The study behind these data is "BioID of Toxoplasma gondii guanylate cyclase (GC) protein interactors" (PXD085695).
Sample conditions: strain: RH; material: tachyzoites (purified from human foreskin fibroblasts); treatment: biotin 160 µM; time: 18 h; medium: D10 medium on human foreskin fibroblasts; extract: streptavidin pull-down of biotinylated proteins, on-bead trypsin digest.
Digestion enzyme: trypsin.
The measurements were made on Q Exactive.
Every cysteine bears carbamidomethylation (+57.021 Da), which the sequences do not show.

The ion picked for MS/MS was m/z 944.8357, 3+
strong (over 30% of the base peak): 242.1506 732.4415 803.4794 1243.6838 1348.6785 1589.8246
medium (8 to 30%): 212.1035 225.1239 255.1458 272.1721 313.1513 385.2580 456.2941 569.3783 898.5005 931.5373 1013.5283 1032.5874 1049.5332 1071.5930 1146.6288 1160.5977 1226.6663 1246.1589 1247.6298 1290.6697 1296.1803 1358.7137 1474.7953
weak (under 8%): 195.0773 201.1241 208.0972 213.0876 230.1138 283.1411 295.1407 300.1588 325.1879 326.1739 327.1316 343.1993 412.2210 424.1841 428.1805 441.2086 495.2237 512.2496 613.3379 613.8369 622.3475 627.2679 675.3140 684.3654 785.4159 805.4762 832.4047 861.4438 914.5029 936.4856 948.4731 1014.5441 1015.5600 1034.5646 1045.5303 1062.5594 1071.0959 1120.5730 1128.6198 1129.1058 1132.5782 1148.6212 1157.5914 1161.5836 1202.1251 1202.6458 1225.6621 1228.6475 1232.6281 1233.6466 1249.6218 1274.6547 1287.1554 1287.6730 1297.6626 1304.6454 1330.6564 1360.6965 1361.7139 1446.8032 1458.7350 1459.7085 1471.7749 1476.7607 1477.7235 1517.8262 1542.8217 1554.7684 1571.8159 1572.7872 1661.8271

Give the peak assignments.
internal-PN 212.1035
internal-DP 213.0876
b2-NH3 225.1239
internal-QT 230.1138
b2 242.1506
y2-NH3 255.1458
y2 272.1721
internal-PNT-H2O 295.1407
internal-LDA 300.1588
internal-PNT 313.1513
b3-H2O 325.1879
b3-NH3 326.1739
internal-DPN 327.1316
b3 343.1993
y3 385.2580
b4-H2O 412.2210
internal-DPNT 428.1805
internal-PNTQ 441.2086
y4 456.2941
internal-PNTQA 512.2496
y5 569.3783
y11-H2O²⁺ 613.3379
y11-NH3²⁺ 613.8369
y11²⁺ 622.3475
internal-PNTQAY 675.3140
y6 732.4415
y7 803.4794
y8-NH3 914.5029
y8 931.5373
y18²⁺ 1014.5441
y9-NH3 1015.5600
y9 1032.5874
a9 1034.5646
b9-NH3 1045.5303
b9 1062.5594
y19²⁺ 1071.0959
y19²⁺ 13C 1071.5930
y20²⁺ 1128.6198
b20²⁺ 1132.5782
y10 1146.6288
y21²⁺ 1202.1251
y11-H2O 1225.6621
y11-NH3 1226.6663
y11 1243.6838
y23-NH3²⁺ 1287.6730
b11 1290.6697
y23²⁺ 1296.1803
y12 1358.7137
b12 1361.7139
a13 1446.8032
b13 1474.7953
y14 1542.8217
b14-H2O 1571.8159
b14-NH3 1572.7872
b14 1589.8246

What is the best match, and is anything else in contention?
LQTSFDLTRLDALDPNTQAYLALPR (0.99)